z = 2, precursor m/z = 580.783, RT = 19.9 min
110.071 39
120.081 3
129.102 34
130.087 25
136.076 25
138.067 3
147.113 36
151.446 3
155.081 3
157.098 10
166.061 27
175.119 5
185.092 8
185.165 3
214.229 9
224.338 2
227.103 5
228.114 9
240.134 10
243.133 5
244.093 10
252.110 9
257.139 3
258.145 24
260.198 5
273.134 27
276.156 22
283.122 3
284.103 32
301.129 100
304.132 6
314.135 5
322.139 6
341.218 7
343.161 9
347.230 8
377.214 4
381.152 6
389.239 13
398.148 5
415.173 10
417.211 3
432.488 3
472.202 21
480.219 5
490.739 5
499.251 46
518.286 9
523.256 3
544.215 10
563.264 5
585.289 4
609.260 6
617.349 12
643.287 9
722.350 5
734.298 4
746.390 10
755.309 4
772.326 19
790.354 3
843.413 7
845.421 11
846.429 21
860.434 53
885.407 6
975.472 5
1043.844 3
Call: YHNEVEIEK
Posterior probability: 99%
Elemental formula: C51H77N13O18; Explained intensity: 71%; From protein: Structural maintenance of chromosomes protein 1A (SMC1A, Q14683); Protein positions: 229-237; Precursor neutral mass: 1159.551 Da; Termini: one end was not made by the enzyme
Explained peaks: 110.07 = Imm-H; 129.10 = y1-H2O+; 130.09 = y1-NH3+; 136.08 = Imm-Y; 147.11 = y1+; 243.13 = int(EI); 244.09 = int(NE); 252.11 = int(HN); 258.15 = y2-H2O+; 273.13 = a2+; 276.16 = y2+; 283.12 = b2-H2O+; 301.13 = b2+; 343.16 = int(NEV); 381.15 = int(HNE); 389.24 = y3+; 398.15 = b3-NH3+; 415.17 = b3+; 472.20 = int(NEVE); 480.22 = int(HNEV); 490.74 = y8-NH3++; 499.25 = y8++; 518.29 = y4+; 544.22 = b4+; 617.35 = y5+; 643.29 = b5+; 746.39 = y6+; 772.33 = b6+; 843.41 = y7-NH3+; 860.43 = y7+; 885.41 = b7+

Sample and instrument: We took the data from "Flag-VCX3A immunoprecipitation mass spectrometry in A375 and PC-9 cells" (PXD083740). The specimen is from Homo sapiens. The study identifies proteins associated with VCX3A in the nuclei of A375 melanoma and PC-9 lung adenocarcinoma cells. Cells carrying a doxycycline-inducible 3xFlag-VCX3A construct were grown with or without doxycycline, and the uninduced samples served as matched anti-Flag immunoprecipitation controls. Nuclear extracts by sequential fractionation, anti-Flag immunoprecipitation with Protein A/G beads, acid elution, trypsin digestion; label-free DDA LC-MS/MS on Q Exactive HF Orbitrap. The sample: material: nuclear extract; genotype: doxycycline-inducible 3xFlag-VCX3A; extract: anti-Flag immunoprecipitate. Protease for the digest: trypsin. How were the spectra acquired? On Q Exactive HF, using HCD.